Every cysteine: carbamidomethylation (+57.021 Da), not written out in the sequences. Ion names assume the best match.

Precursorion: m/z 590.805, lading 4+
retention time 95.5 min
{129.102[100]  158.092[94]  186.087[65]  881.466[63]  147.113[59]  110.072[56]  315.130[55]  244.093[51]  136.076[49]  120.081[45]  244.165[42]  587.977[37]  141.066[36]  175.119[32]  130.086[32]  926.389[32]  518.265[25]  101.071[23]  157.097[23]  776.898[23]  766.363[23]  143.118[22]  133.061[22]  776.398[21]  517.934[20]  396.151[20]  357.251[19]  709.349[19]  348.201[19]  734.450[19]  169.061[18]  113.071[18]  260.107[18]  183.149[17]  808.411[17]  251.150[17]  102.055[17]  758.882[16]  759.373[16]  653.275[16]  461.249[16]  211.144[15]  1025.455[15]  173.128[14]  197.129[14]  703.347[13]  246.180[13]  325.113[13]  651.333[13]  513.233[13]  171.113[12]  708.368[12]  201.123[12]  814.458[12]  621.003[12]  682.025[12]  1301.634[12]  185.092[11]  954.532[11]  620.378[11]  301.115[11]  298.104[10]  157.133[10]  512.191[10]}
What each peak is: 147.113 y1 +K, 246.180 y2 +V, 173.128 y3²⁺ +V, 620.378 y5 +FQ, 814.458 y7 +GH, 1301.634 y11, 651.333 y11²⁺, 776.398 y13²⁺ +HL, 517.934 y13³⁺, 881.466 y15²⁺ +PL, 587.977 y15³⁺, 621.003 y16³⁺ +V, 186.087 b2 +NA, 301.115 b3 +D, 129.102 y1-H2O, 130.086 y1-NH3, 169.061 b2-NH3, 158.092 a2, 315.130 internal-ADQ, 348.201 internal-PLH, 101.071 imm. Q, 110.072 imm. H, 120.081 imm. F, 518.265 y13³⁺ iso1, 776.898 y13²⁺ iso1
Possible peptides:
1) NADQAVPLHLACQQGHFQVVK	near certain, 99%
Monoisotopic mass: 2359.1855 Da | Bonds covered: 11 of 20 | Source protein: Ankyrin repeat domain-containing protein 27 (ANKRD27, Q96NW4) | Position in protein: 774-794 | Protein's organism: Homo sapiens | Neutral mass: 2359.191 Da | Stretches of unproven order: N1-A2, Q4-A5, P7-L8, H9-L10, A11-Q14, G15-H16, F17-Q18

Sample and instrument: The sample material stems from Homo sapiens. Experimental condition: strain: primary erythroid progenitor (CFU-E) cells; material: whole cell lysate; clinical group: healthy donor; treatment: unstimulated, growth factor deprived; method: label-free LC-MS/MS, Q Exactive. Protease used: trypsin. Fragmentation type: HCD.